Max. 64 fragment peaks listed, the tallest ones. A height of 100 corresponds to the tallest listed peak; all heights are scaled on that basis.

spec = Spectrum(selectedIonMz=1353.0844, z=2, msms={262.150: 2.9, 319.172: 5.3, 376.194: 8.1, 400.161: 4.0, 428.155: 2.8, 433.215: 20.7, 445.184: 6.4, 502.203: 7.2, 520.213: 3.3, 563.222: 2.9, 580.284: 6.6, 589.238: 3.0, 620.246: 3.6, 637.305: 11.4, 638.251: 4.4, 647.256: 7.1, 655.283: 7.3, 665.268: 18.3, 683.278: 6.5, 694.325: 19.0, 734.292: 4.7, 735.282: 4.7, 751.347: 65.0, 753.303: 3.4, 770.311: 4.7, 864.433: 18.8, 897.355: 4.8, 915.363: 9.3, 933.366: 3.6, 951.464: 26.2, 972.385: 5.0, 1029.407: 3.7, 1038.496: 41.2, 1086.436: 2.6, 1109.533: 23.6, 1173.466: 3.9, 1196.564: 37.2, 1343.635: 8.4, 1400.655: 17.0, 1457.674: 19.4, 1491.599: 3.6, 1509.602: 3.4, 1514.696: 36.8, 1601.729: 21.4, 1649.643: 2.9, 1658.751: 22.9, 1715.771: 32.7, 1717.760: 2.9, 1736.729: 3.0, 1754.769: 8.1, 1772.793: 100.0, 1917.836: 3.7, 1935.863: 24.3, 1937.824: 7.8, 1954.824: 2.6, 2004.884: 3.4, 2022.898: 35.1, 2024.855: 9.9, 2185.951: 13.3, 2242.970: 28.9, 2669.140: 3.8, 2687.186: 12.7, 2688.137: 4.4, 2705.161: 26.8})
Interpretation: GGGGSFGYSYGGGSGGGFSASSLGGGFGGGSR, 99%
Matched intensity: 89%; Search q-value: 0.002; Source protein: Keratin, type I cytoskeletal 9 (KRT9, P35527); Location: 64-95; Observed mass: 2704.154 Da; Residues whose order the peaks leave open: G1-F6, S31-R32
Fragment annotation: [(262.150, "y2"), (319.172, "y3"), (376.194, "y4"), (433.215, "y5"), (445.184, "b6-H2O"), (502.203, "b7-H2O"), (520.213, "b7"), (580.284, "y6"), (637.305, "y7"), (655.283, "a8"), (665.268, "b8-H2O"), (683.278, "b8"), (694.325, "y8"), (751.347, "y9"), (770.311, "b9"), (864.433, "y10"), (915.363, "b10-H2O"), (933.366, "b10"), (951.464, "y11"), (972.385, "b11-H2O"), (1029.407, "b12-H2O"), (1038.496, "y12"), (1086.436, "b13-H2O"), (1109.533, "y13"), (1173.466, "b14-H2O"), (1196.564, "y14"), (1343.635, "y15"), (1400.655, "y16"), (1457.674, "y17"), (1491.599, "b18-H2O"), (1509.602, "b18"), (1514.696, "y18"), (1601.729, "y19"), (1658.751, "y20"), (1715.771, "y21"), (1754.769, "y22-H2O"), (1772.793, "y22"), (1917.836, "y23-H2O"), (1935.863, "y23"), (1954.824, "b23"), (2004.884, "y24-H2O"), (2022.898, "y24"), (2185.951, "y25"), (2242.970, "y26"), (2705.161, "p")]

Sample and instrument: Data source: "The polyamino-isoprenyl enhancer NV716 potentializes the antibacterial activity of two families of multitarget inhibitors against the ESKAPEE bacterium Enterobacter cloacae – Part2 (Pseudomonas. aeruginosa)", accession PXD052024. The sample was obtained from Pseudomonas aeruginosa BWHPSA046. The sample was digested using trypsin. Acquisition instrument: Q Exactive Plus. Multiply charged fragments may be listed at their singly charged m/z, since the data were charge-deconvoluted.